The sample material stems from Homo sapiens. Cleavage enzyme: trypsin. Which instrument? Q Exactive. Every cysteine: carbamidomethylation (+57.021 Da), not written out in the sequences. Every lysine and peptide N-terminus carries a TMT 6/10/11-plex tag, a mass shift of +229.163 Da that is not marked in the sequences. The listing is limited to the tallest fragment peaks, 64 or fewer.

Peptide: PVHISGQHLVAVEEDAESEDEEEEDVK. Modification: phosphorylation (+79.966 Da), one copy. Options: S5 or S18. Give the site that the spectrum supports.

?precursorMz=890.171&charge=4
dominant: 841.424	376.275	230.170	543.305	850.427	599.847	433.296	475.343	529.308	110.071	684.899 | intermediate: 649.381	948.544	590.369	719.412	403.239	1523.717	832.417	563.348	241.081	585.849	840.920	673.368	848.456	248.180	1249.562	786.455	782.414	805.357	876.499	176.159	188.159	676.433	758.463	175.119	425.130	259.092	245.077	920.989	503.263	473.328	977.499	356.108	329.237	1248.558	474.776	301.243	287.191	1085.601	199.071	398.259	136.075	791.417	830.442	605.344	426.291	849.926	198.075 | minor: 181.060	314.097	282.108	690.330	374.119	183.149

Ion evidence (b8²⁺ at 543.305, b9²⁺ at 599.847 and b11²⁺ at 684.899) fits S18, not S5. Site: S18. Peptide: PVHISGQHLVAVEEDAES(ph)EDEEEEDVK.

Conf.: 99%
What each peak is: y1 (376.275) | y2 (475.343) | y3 (590.369) | y4 (719.412) | y5 (848.456) | y6 (977.499) | b2 (426.291) | b3 (563.348) | b4 (676.433) | b7 (948.544) | b7²⁺ (474.776) | b8 (1085.601) | b8²⁺ (543.305) | b9²⁺ (599.847) | b10²⁺ (649.381) | b11²⁺ (684.899) | b15²⁺ (920.989) | y5-H2O (830.442) | internal EED-H2O (356.108) | internal EED (374.119) | H immonium (110.071) | tag ion (230.170)